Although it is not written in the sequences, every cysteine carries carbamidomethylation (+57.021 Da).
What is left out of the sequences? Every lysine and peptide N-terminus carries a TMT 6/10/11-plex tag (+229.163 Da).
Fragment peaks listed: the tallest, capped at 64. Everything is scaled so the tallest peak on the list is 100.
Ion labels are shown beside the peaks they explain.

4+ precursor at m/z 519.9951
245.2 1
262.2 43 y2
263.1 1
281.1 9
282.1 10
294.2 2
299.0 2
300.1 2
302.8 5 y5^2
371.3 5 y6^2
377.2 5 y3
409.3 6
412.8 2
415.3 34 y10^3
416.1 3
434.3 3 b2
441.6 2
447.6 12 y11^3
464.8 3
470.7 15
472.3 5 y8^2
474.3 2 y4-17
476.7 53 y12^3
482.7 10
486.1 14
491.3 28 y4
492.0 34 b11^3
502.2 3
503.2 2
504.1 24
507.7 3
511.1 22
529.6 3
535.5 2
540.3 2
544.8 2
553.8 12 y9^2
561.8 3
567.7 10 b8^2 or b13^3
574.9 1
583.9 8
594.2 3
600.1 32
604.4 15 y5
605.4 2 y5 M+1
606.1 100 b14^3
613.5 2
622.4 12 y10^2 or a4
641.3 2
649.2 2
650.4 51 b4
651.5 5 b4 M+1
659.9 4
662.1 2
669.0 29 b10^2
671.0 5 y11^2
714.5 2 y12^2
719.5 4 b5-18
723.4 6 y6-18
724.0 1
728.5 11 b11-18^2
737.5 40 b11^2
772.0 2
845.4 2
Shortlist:
1. GFTDSPHYSDHLNDSR	99%
Explained intensity: 72%
Bond coverage: 11 of 15
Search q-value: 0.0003
From protein: Transcription factor 12 (TCF12, Q99081)
Measured neutral mass: 2075.951 Da

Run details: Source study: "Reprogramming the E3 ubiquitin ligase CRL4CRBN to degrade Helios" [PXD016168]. Sample species: Homo sapiens. Sample conditions: run type: fraction series; strain: Jurkat; material: cells; health: T-cell acute lymphoblastic leukemia cell line; time: 4 hours; tmt channels: vehicle (DMSO) x3, ALV1 1 µM, ALV2 1 µM; fraction: 13. The protein sample was treated with trypsin for digestion. Instrument: Orbitrap Fusion Lumos, CID. The fragment scans are low resolution (about ±0.5 m/z).